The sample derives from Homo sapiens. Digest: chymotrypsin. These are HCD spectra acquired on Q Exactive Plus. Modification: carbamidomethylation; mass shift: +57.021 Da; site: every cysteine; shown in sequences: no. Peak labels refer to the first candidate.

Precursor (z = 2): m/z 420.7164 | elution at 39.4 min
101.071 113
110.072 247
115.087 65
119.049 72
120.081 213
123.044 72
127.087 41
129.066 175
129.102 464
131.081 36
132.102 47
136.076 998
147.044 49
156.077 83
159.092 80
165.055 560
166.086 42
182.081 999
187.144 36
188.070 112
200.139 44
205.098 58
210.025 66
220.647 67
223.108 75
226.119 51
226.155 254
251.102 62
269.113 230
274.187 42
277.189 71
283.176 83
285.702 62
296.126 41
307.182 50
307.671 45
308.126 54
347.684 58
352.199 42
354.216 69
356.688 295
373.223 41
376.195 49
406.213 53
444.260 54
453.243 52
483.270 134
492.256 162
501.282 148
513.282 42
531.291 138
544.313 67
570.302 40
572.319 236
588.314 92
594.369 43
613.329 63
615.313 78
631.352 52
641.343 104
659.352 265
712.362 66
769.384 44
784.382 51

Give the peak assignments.
- y1, 182.081
- y2, 269.113
- y5, 615.313
- y6, 712.362
- y6 2+, 356.688
- y7, 769.384
- b2, 129.066
- b3, 226.119
- b4, 354.216
- b5, 501.282
- b6, 572.319
- b7, 659.352
- y2-H2O, 251.102
- y6-H2O 2+, 347.684
- y7-H2O 2+, 376.195
- b5-H2O, 483.270
- b7-H2O, 641.343
- a2, 101.071
- a7, 631.352
- internal-PK, 226.155
- internal-GPK, 283.176
- internal-PKF, 373.223
- internal-PKFA, 444.260
- internal-PKFAS, 531.291
- immonium F, 120.081
- immonium Y, 136.076

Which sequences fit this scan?
- AGPKFASY | confident

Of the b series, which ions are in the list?
b2, b3, b4, b5, b6 and b7.